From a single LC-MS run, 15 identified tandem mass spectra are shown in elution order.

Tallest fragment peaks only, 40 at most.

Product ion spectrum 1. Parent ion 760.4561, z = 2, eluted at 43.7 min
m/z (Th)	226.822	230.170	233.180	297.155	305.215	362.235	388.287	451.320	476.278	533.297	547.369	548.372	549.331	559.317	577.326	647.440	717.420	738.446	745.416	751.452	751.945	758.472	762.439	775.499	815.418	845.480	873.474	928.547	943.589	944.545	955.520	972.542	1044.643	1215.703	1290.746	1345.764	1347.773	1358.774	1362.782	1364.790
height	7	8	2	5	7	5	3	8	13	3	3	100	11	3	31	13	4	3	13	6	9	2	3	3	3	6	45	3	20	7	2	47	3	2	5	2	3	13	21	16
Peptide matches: {"(+304.21)-GNTPAQVPK(+304.21)": 0.99}
Molecular formula: C55[13C]14H116N14[15N]4O19
Theoretical neutral mass: 1518.9015 Da
Precursor error: -2.5 ppm
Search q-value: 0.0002
Labelled peaks: 297.16 internal PAQ, 305.22 tag ion, 362.24 b1, 451.32 y1, 476.28 b2, 548.37 y2, 549.33 a3, 559.32 b3-18, 577.33 b3, 647.44 y3, 717.42 a5, 745.42 b5, 751.45 precursor-18^2, 751.95 precursor-17^2, 758.47 y4-17, 775.50 y4, 845.48 a6, 873.47 b6, 943.59 y6, 944.55 a7, 955.52 b7-17, 972.54 b7, 1044.64 y7

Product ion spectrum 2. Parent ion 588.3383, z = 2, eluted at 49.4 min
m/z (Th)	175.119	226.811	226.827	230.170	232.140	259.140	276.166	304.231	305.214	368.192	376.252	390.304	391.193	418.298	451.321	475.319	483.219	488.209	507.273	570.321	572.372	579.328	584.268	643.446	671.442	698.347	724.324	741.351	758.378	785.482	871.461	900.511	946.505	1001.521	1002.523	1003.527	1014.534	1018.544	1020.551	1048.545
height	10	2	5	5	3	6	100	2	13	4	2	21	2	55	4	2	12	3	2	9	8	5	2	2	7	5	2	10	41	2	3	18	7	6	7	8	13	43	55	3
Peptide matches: {"(+304.21)-LPGVNDTR": 0.99}
Molecular formula: C44[13C]7H87N13[15N]2O16
Theoretical neutral mass: 1174.6631 Da
Precursor error: -0.9 ppm
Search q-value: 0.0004
Labelled peaks: 175.12 y1, 259.14 y2-17, 276.17 y2, 305.21 tag ion, 368.19 internal PGVN, 390.30 a1, 391.19 y3, 418.30 b1, 483.22 internal PGVND, 488.21 y4-17, 572.37 b3, 579.33 precursor-18^2, 584.27 internal PGVNDT, 643.45 a4, 671.44 b4, 741.35 y7-17, 758.38 y7, 785.48 b5, 900.51 b6

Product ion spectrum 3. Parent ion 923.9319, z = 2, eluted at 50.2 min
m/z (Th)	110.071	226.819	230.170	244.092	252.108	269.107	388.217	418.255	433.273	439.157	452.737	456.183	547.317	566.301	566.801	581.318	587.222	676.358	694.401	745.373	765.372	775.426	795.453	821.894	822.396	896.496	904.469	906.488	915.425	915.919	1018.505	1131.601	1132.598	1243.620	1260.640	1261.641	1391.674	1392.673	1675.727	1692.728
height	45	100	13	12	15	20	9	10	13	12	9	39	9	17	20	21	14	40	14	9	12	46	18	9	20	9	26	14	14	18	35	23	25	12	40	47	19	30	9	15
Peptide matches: {"(+304.21)-QNEVENLEMHNEG": 0.99}
Molecular formula: C69[13C]7H120N20[15N]2O29S
Theoretical neutral mass: 1845.8488 Da
Precursor error: +0.3 ppm
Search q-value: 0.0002
Labelled peaks: 110.07 immonium H, 244.09 internal NE, 252.11 internal HN, 269.11 internal MH, 433.27 b1, 439.16 y4-17, 456.18 y4, 547.32 b2, 587.22 y5, 676.36 b3, 775.43 b4, 821.89 b11^2, 904.47 b5, 915.43 precursor-17^2, 915.92 precursor-17^2+i, 1018.51 b6, 1131.60 b7, 1132.60 b7+i, 1243.62 b8-17, 1260.64 b8, 1261.64 b8+i, 1391.67 b9, 1392.67 b9+i

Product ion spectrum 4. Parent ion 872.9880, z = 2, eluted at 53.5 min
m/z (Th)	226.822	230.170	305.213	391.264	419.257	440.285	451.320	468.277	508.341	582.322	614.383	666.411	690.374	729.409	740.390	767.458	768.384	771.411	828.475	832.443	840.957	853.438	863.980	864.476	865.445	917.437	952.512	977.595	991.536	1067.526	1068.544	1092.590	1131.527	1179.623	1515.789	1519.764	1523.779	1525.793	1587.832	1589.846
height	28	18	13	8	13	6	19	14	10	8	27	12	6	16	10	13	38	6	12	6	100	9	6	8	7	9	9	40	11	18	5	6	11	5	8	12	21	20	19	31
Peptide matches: {"(+304.21)-YNGEPLTGTGK(+304.21)": 0.99}
Molecular formula: C65[13C]14H127N15[15N]4O24
Theoretical neutral mass: 1743.9652 Da
Precursor error: -2.2 ppm
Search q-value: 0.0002
Labelled peaks: 305.21 tag ion, 440.29 a1, 451.32 y1, 468.28 b1, 508.34 y2, 582.32 b2, 666.41 y4, 740.39 a4, 767.46 y5, 768.38 b4, 863.98 precursor-18^2, 864.48 precursor-17^2, 865.45 b5, 977.60 y7
Probably co-isolated: (+304.21)-NM(+15.99)STYVDYK(+304.21), 2+, precursor 872.96. Ions: 614.38 y2, 729.41 y3, 828.48 y4, 917.44 b5, 991.54 y5, 1092.59 y6, 1131.53 b7, 1179.62 y7

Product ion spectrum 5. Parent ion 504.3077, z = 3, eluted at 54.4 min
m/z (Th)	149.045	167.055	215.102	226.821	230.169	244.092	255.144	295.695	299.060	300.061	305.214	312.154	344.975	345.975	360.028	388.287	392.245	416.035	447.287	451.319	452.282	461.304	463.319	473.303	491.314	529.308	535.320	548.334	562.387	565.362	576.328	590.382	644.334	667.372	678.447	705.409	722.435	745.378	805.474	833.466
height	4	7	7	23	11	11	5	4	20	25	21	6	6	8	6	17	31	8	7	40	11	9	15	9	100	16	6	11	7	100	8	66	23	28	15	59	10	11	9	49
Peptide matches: {"(+304.21)-SVVDQINK(+304.21)": 0.99}
Molecular formula: C54[13C]14H117N13[15N]4O20
Theoretical neutral mass: 1509.9012 Da
Precursor error: +0.1 ppm
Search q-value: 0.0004
Labelled peaks: 215.10 internal VD, 244.09 internal DQ, 305.21 tag ion, 392.25 b1, 451.32 y1, 463.32 a2, 473.30 b2-18, 491.31 b2, 548.33 y2-17, 562.39 a3, 565.36 y2, 590.38 b3, 678.45 y3, 705.41 b4, 805.47 a5, 833.47 b5

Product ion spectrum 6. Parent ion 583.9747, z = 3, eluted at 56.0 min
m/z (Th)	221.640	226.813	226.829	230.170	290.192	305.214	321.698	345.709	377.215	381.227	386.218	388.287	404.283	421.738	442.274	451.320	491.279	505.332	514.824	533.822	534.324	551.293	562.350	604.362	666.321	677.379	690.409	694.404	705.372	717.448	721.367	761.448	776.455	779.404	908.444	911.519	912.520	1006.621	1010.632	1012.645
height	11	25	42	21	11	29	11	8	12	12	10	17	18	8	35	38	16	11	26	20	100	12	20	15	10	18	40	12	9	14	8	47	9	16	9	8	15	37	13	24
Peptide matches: {"(+304.21)-HLSEAEIDNYVR": 0.99}
Molecular formula: C70[13C]7H121N19[15N]2O25
Theoretical neutral mass: 1748.9018 Da
Precursor error: +0.3 ppm
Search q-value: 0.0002
Labelled peaks: 221.64 b1^2, 305.21 tag ion, 321.70 b3^2, 377.22 b4-18^2, 386.22 b4^2, 421.74 b5^2, 442.27 b1, 551.29 y4, 666.32 y5, 779.40 y6, 908.44 y7

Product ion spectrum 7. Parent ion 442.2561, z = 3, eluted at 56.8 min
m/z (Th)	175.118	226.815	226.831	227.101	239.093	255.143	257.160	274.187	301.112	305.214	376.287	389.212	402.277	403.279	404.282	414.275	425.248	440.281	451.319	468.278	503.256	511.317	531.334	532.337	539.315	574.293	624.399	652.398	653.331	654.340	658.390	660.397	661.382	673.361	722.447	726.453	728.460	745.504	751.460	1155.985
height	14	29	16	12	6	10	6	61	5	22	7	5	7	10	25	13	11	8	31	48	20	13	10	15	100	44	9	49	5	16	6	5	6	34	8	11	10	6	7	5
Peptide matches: {"(+304.21)-YAIVANDVR": 0.99}
Molecular formula: C53[13C]7H98N14[15N]2O17
Theoretical neutral mass: 1323.7471 Da
Precursor error: -0.5 ppm
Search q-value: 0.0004
Labelled peaks: 175.12 y1, 257.16 y2-17, 274.19 y2, 301.11 internal AND, 305.21 tag ion, 389.21 y3, 440.28 a1, 468.28 b1, 503.26 y4, 511.32 a2, 539.32 b2, 574.29 y5, 624.40 a3, 652.40 b3, 673.36 y6, 751.46 b4

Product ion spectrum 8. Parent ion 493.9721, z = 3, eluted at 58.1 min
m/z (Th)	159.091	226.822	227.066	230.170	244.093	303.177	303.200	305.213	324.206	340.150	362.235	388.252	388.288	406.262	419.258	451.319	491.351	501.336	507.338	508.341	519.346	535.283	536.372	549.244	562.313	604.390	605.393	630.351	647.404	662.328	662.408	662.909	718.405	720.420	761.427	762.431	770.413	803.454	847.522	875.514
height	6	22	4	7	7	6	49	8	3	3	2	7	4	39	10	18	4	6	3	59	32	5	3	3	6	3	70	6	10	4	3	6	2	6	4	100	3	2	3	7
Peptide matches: {"(+304.21)-TIQDLPGK(+304.21)": 0.99}
Molecular formula: C54[13C]14H116N12[15N]4O19
Theoretical neutral mass: 1478.8954 Da
Precursor error: -0.6 ppm
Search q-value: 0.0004
Labelled peaks: 244.09 internal QD, 303.20 y3^2, 305.21 tag ion, 406.26 b1, 451.32 y1, 491.35 a2, 501.34 b2-18, 508.34 y2, 519.35 b2, 605.39 y3, 647.40 b3, 762.43 b4, 847.52 a5, 875.51 b5

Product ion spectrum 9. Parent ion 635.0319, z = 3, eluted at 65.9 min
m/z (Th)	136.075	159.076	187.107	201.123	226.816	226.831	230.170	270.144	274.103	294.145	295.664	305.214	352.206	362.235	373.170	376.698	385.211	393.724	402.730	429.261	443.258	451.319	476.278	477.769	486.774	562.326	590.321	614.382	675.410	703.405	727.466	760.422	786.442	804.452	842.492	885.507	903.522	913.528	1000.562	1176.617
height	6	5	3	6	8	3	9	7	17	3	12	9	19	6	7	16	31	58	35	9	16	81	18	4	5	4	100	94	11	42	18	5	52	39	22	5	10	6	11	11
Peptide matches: {"(+304.21)-GNNLTVSADLYK(+304.21)": 0.99}
Molecular formula: C72[13C]14H141N17[15N]4O26
Theoretical neutral mass: 1902.0708 Da
Precursor error: +1.6 ppm
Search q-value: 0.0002
Labelled peaks: 136.08 immonium Y, 159.08 internal SA, 187.11 internal VS, 201.12 internal TV, 274.10 internal SAD, 305.21 tag ion, 362.24 b1, 373.17 internal VSAD, 451.32 y1, 476.28 b2, 562.33 a3, 590.32 b3, 614.38 y2, 675.41 a4, 703.41 b4, 727.47 y3, 786.44 b5-18, 804.45 b5, 842.49 y4, 885.51 b6-18, 903.52 b6, 913.53 y5, 1000.56 y6, 1176.62 b9

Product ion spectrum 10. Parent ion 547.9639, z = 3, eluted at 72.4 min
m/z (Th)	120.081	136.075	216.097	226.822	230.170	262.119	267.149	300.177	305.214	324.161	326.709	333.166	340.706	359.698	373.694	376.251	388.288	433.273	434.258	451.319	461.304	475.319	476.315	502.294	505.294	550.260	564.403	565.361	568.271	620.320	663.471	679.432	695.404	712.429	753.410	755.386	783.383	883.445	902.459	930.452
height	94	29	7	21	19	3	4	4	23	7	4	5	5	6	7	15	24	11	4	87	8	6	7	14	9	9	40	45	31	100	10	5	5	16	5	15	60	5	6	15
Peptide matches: {"(+304.21)-AEDYFFNK(+304.21)": 0.99}
Molecular formula: C65[13C]14H114N12[15N]4O21
Theoretical neutral mass: 1640.8696 Da
Precursor error: +0.2 ppm
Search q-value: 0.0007
Labelled peaks: 120.08 immonium F, 136.08 immonium Y, 262.12 internal FN, 305.21 tag ion, 376.25 b1, 451.32 y1, 505.29 b2, 565.36 y2, 620.32 b3, 695.40 y3-17, 712.43 y3, 755.39 a4, 783.38 b4, 902.46 a5, 930.45 b5

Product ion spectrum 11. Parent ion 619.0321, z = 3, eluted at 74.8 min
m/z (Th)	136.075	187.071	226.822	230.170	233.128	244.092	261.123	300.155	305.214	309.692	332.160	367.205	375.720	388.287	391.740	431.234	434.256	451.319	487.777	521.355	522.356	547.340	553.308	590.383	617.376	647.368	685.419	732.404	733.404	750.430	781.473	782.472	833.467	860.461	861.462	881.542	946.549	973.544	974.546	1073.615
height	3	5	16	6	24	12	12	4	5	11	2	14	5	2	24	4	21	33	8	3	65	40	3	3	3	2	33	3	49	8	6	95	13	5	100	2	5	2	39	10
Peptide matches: {"(+304.21)-ELADQLVPYAK(+304.21)": 0.99}
Molecular formula: C73[13C]14H141N15[15N]4O24
Theoretical neutral mass: 1854.0748 Da
Precursor error: -0.2 ppm
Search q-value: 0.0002
Labelled peaks: 136.08 immonium Y, 187.07 internal AD, 233.13 internal PY-28, 244.09 internal DQ, 261.12 internal PY, 300.16 internal LAD, 305.21 tag ion, 332.16 internal PYA, 391.74 y4^2, 434.26 b1, 451.32 y1, 522.36 y2, 547.34 b2, 590.38 a3, 685.42 y3, 733.40 b4, 782.47 y4, 833.47 a5, 861.46 b5, 881.54 y5, 946.55 a6, 974.55 b6, 1073.62 b7

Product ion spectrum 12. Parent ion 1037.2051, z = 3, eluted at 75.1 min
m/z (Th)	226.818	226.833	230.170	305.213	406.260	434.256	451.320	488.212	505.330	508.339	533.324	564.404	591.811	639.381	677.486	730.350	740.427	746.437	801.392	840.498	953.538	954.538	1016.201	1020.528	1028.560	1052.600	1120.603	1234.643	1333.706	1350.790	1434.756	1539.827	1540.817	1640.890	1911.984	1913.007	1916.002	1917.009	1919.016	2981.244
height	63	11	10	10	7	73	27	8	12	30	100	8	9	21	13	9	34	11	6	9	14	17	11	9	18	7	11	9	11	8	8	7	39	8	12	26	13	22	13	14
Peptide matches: {"(+304.21)-NIVDGNHQM(+15.99)EPGM(+15.99)PESFNVLLK(+304.21)": 0.90}
Molecular formula: C123[13C]14H219N31[15N]4O42S2
Theoretical neutral mass: 3108.5869 Da
Precursor error: +2.1 ppm
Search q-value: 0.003
Labelled peaks: 305.21 tag ion, 451.32 y1, 564.40 y2, 591.81 b8^2, 677.49 y3, 746.44 b4, 1350.79 y9
Probably co-isolated: (+304.21)-EVPFNEVNVTMGK(+304.21), 2+, precursor 1036.57. Ions: 508.34 y2, 533.32 b2, 639.38 y3, 740.43 y4, 953.54 y6, 1020.53 b6, 1052.60 y7

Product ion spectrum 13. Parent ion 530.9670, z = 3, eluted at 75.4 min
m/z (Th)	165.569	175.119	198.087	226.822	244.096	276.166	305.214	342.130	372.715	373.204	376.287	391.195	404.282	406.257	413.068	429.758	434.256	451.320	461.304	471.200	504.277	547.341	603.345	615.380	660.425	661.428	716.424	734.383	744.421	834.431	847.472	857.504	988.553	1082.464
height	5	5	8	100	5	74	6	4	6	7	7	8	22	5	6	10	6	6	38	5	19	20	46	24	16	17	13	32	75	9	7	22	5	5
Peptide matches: {"(+304.21)-VGPGELMVIDTR": 0.99}
Molecular formula: C63[13C]7H120N16[15N]2O21S
Theoretical neutral mass: 1589.8772 Da
Precursor error: +1.3 ppm
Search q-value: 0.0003
Labelled peaks: 175.12 y1, 276.17 y2, 305.21 tag ion, 376.29 a1, 391.20 y3, 404.28 b1, 461.30 b2, 504.28 y4, 603.35 y5, 615.38 b4, 716.42 a5, 734.38 y6, 744.42 b5, 847.47 y7, 857.50 b6, 988.55 b7

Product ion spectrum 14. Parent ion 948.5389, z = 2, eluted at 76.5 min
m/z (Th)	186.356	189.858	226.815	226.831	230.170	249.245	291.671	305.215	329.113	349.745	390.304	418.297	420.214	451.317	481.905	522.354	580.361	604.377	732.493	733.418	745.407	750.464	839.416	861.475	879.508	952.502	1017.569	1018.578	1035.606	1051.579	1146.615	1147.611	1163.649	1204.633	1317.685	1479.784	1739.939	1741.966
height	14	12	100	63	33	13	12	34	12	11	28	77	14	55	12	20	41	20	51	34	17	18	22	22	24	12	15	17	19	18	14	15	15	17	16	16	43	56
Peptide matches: {"(+304.21)-LWEQGVEGIEK(+304.21)": 0.99}
Molecular formula: C74[13C]14H140N16[15N]4O25
Theoretical neutral mass: 1895.0650 Da
Precursor error: -0.9 ppm
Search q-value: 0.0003
Labelled peaks: 305.22 tag ion, 390.30 a1, 418.30 b1, 451.32 y1, 580.36 y2, 604.38 b2, 733.42 b3, 750.46 y4, 861.48 b4, 879.51 y5, 1017.57 b6, 1018.58 y7-17, 1035.61 y7, 1146.62 b7, 1147.61 b7+i, 1163.65 y8

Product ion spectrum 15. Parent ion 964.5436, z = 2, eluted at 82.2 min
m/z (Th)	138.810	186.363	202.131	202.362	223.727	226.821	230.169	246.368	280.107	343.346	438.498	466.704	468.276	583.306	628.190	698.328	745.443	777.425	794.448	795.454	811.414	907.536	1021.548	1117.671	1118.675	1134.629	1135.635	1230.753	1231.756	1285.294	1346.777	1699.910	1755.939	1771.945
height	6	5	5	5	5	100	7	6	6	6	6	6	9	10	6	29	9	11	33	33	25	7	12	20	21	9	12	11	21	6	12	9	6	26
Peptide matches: {"(+304.21)-YDDLPLLPPPGTVAR": 0.90}
Molecular formula: C83[13C]7H143N19[15N]2O25
Theoretical neutral mass: 1927.0740 Da
Precursor error: -0.7 ppm
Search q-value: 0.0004
Labelled peaks: 468.28 b1, 583.31 b2, 698.33 b3, 777.43 y8-17, 794.45 y8, 795.45 y8+i, 811.41 b4, 907.54 y9, 1021.55 b6, 1117.67 y11, 1118.68 y11+i, 1134.63 b7, 1135.64 b7+i, 1230.75 y12

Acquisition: Digest: trypsin. The peptides were measured on Orbitrap Fusion Lumos.